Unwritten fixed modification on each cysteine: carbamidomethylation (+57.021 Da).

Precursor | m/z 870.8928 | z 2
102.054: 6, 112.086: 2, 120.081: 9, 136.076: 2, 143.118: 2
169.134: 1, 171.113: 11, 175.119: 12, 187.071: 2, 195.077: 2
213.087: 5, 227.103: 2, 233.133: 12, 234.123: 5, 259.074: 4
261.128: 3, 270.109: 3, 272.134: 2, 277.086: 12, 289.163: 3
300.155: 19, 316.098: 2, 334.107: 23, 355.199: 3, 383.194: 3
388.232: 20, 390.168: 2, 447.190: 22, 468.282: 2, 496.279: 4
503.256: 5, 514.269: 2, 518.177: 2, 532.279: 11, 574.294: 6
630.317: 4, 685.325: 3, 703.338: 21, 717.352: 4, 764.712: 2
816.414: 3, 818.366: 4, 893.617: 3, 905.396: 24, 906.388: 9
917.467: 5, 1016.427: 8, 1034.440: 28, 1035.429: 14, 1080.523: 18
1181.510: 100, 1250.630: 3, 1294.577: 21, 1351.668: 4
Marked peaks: Imm-E = 102.054; Imm-R-NH3 = 112.086; Imm-F = 120.081; a2+ = 143.118; b2+ = 171.113; y1+ = 175.119; int. GE = 187.071; int. M[+15.9949]I-CO = 233.133; int. EM[+15.9949]-H2O = 259.074; int. M[+15.9949]I = 261.128; y2-NH3+ = 272.134; int. EM[+15.9949] = 277.086; y2+ = 289.163; b3+ = 300.155; int. GEM[+15.9949]-H2O = 316.098; int. GEM[+15.9949] = 334.107; b4-CH4SO+ = 383.194; y3+ = 388.232; int. EM[+15.9949]I = 390.168; b4+ = 447.190; b5-CH4SO+ = 496.279; y4+ = 503.256; y5+ = 574.294; y6-H2O+ = 685.325; y6+ = 703.338; y7+ = 818.366; y8+ = 905.396; y9-H2O+ = 1016.427; y9+ = 1034.440; y10+ = 1181.510
Proposed peptide: LGEM[+15.9949]IFESDEADVNR [almost certain, 99%]
Mods: oxidation on M4
Molecular formula: C72H113N19O29S
Matched intensity: 74%
Bond coverage: 13 of 14
Measured neutral mass: 1739.771 Da

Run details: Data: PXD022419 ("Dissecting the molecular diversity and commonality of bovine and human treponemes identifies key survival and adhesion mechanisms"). The sample: organism: Treponema pedis; material: cell pellet. Proteins were proteolysed with trypsin. These spectra were measured on Q Exactive.